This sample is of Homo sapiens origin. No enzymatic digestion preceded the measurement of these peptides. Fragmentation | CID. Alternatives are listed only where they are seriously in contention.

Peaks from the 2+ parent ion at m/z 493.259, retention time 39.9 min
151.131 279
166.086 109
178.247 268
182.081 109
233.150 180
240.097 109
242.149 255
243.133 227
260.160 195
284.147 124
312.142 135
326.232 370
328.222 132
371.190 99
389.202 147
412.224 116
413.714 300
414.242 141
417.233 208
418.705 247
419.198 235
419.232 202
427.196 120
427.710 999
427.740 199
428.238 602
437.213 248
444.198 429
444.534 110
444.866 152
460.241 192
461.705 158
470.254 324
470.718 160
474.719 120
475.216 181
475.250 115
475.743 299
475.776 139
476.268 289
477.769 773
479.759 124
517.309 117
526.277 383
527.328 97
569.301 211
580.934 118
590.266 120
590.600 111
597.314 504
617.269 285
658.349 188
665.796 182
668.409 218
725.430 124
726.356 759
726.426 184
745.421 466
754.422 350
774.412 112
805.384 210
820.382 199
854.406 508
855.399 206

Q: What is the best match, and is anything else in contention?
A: FHQIAEQL
Estimated confidence: 99%

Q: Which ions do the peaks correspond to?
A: 260.160 -> y2; 389.202 -> y3; 460.241 -> y4; 526.277 -> b4; 597.314 -> b5; 726.356 -> b6; 427.710 -> b7²⁺; 242.149 -> y2-H2O; 243.133 -> y2-NH3; 371.190 -> y3-H2O; 418.705 -> b7-H2O²⁺; 419.198 -> b7-NH3²⁺

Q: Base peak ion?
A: The m/z 427.710 peak is b7²⁺, meaning the first 7 residues (FHQIAEQ), charge 2+.